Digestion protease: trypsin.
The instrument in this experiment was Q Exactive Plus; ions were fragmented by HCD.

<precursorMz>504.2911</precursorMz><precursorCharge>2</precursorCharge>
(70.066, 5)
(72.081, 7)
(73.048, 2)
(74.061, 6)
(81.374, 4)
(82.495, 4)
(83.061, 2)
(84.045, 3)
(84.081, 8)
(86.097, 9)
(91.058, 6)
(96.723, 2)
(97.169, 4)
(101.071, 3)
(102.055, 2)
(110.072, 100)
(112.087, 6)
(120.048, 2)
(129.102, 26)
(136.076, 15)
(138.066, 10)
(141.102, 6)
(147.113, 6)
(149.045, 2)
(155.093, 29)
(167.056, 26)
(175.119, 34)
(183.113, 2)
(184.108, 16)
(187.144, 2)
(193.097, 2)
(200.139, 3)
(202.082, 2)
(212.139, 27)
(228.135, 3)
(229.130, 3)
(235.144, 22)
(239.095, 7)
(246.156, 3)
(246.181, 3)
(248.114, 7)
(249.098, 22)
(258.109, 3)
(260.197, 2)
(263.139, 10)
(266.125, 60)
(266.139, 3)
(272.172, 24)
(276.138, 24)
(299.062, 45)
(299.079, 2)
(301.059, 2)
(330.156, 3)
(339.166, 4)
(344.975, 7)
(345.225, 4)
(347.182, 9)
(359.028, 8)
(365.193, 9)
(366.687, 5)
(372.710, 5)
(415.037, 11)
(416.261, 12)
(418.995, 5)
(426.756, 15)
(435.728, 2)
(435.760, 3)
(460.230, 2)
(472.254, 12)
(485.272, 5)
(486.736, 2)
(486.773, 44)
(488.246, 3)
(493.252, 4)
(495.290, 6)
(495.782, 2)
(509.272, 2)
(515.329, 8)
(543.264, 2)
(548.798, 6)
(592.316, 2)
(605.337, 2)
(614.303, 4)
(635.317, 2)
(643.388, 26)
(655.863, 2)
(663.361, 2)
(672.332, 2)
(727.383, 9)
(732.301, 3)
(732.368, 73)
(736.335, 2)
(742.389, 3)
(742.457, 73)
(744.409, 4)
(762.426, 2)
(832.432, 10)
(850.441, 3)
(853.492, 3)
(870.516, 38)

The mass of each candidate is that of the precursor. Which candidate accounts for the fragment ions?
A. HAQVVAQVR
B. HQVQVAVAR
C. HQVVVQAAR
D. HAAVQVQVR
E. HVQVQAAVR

HQVQVAVAR, choice B. Matched b and y ions: 3 for A, 15 for B, 9 for C, 3 for D and 9 for E.

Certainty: near certain
Peak annotations: y1 +R (175.119), y2 +A (246.156), y3 +V (345.225), y4 +A (416.261), y5 +V (515.329), y6 +Q (643.388), y7 +V (742.457), y8 +Q (870.516), y8^2 (435.760), b2 +HQ (266.125), b3 +V (365.193), b4 +Q (493.252), b5 +V (592.316), b6 +A (663.361), b7 +V (762.426), y2-17 (229.130), y8-17 (853.492), b2-18 (248.114), b2-17 (249.098), b3-18 (347.182), b7-18 (744.409), b7-18^2 (372.710), p-18^2 (495.290), p-17^2 (495.782), int QV-28 (200.139), int QV (228.135), imm(V) (72.081), imm(Q-17) (84.045), imm(Q) (101.071), imm(H) (110.072), imm(R-17) (112.087)